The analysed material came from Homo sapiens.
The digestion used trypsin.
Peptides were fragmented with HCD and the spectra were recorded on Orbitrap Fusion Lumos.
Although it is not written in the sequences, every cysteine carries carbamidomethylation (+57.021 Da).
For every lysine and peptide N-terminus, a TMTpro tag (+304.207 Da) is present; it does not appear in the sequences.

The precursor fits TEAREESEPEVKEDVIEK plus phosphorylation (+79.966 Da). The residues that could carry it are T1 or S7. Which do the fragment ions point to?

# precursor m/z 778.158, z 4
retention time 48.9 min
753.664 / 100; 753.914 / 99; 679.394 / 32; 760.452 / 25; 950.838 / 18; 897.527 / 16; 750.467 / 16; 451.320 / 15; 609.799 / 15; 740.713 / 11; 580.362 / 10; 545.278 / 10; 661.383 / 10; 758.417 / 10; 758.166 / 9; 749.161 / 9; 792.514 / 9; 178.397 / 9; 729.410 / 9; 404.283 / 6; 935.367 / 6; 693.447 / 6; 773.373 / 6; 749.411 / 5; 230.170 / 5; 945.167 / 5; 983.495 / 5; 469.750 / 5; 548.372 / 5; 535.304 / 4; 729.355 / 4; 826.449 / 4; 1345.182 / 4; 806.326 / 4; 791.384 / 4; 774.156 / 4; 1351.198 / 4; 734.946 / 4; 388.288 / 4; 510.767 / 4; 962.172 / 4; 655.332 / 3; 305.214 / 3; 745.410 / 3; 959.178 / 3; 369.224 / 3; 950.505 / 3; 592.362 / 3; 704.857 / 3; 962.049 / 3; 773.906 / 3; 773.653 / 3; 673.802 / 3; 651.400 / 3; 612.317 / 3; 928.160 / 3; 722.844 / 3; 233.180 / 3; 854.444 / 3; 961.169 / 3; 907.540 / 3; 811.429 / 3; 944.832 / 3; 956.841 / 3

The observation of b6^2 at 510.767 and b2 at 535.304 is consistent with S7 and inconsistent with T1. The modified site is S7, giving TEAREES(+79.97)EPEVKEDVIEK.

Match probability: 99%
Assigned peaks: intact tag at 305.214, y1 at 451.320, b6^2 at 510.767, b2 at 535.304, b7-H3PO4^2 at 545.278, y2 at 580.362, b8-H3PO4^2 at 609.799, y3 at 693.447, b10-H3PO4^2 at 722.844, y7^2 at 734.946, b4-NH3 at 745.410, precursor-H3PO4^4 at 753.664, precursor-H3PO4^4+i at 753.914, b14^3 at 773.373, precursor-H2O^4 at 773.653, precursor-NH3^4 at 773.906, precursor-NH3^4+i at 774.156, y4 at 792.514, y10^2 at 897.527, y5 at 907.540, y11^2 at 962.049